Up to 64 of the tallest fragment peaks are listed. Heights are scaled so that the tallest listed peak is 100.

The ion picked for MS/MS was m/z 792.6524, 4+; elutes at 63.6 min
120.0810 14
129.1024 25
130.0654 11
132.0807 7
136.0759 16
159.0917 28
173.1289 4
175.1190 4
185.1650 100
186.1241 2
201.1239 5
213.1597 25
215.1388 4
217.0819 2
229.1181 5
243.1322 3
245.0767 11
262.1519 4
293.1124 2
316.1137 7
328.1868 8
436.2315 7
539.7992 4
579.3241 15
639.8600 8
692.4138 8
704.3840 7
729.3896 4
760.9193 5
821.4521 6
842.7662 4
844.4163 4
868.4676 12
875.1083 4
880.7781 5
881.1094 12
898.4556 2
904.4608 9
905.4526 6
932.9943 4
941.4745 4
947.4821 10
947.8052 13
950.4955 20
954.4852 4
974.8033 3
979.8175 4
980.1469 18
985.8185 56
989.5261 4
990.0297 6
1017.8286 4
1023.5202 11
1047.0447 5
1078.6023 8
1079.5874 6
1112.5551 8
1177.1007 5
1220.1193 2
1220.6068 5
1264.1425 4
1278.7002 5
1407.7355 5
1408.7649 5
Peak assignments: 175.1190 [y1], 262.1519 [y2], 579.3241 [y5], 692.4138 [y6], 821.4521 [y7], 950.4955 [y8], 1078.6023 [y9], 539.7992 [y9^2], 1278.7002 [y11], 639.8600 [y11^2], 1407.7355 [y12], 704.3840 [y12^2], 760.9193 [y13^2], 868.4676 [y15^2], 932.9943 [y16^2], 989.5261 [y17^2], 1047.0447 [y18^2], 1112.5551 [y19^2], 1220.1193 [y21^2], 842.7662 [y22^3], 880.7781 [y23^3], 904.4608 [y24^3], 947.4821 [y25^3], 985.8185 [y26^3], 1023.5202 [y27^3], 213.1597 [b2], 328.1868 [b3], 185.1650 [a2], 173.1289 [internal-SL-CO], 201.1239 [internal-SL], 215.1388 [internal-LE-CO], 217.0819 [internal-ES], 229.1181 [internal-ID], 243.1322 [internal-LE], 245.0767 [internal-DE], 316.1137 [internal-DEA], 120.0810 [imm. F], 881.1094 [y23^3 iso1], 990.0297 [y17^2 iso1]
Candidates, best first: {"VIDEANSSKMDLESQIESLKEELGFLSR": "99%"}
Mods: none | Formula: C135H223N35O50S | Cleavages seen: 22 of 27 | Organism: Bos taurus | Residues the ladder does not order: S8-K9, S14-Q15, S18-L19, G24-L26

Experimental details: Source organism: Bos taurus. Sample conditions: material: lens cortex (laser capture microdissected). Protein digestion was performed with trypsin. Fragmentation by HCD; spectra measured on Q Exactive Plus.